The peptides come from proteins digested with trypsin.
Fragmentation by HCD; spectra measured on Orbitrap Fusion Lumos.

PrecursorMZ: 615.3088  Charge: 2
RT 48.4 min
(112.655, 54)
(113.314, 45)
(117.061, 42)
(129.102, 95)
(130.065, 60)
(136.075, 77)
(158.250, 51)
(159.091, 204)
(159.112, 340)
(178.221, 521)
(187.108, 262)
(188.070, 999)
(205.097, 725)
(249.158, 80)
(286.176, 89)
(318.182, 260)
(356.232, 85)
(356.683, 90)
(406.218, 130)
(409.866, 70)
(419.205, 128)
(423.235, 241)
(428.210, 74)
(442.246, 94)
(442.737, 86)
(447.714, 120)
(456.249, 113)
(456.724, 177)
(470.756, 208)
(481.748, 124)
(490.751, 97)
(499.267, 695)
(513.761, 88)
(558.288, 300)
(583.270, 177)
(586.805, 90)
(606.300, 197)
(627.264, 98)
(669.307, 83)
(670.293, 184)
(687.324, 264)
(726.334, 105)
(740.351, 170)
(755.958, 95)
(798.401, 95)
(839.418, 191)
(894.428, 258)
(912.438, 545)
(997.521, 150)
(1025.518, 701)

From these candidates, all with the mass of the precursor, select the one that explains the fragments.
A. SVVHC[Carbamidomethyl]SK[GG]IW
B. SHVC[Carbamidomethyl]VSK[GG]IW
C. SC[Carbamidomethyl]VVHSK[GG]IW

A. Ion matches (b and y): 10 for A, 7 for B and 8 for C.

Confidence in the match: near certain, 99%
Fragment assignments: 159.091 imm. W | 159.112 a2 | 187.108 b2 | 205.097 y1 | 286.176 b3 | 318.182 y2 | 423.235 b4 | 447.714 b7-18(2+) | 456.724 b7(2+) | 583.270 b5 | 606.300 parent-18(2+) | 627.264 internal-HC[Carbamidomethyl]SK[GG] | 670.293 b6 | 894.428 b7-18 | 912.438 b7 | 997.521 a8 | 1025.518 b8